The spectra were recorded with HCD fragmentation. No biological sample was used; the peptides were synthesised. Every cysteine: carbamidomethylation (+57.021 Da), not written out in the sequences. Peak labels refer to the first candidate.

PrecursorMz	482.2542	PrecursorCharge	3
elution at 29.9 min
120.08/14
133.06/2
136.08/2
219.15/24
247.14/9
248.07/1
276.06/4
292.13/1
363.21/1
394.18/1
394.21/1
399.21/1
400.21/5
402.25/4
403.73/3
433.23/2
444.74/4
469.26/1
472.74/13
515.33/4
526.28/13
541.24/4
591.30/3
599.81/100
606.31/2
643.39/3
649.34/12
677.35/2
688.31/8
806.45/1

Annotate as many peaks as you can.
y6^2+ 363.21; y7^2+ +Y 444.74; y8^2+ +Y 526.28; y9^2+ +F 599.81; y9^3+ 400.21; y10^2+ +V 649.34; y10^3+ 433.23; b2 +FV 247.14; b3 +F 394.21; y9-NH3^2+ 591.30; a2 219.15; immonium F 120.08; immonium Y 136.08

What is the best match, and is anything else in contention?
1) FVFYYHRVGTR (prob. 99%)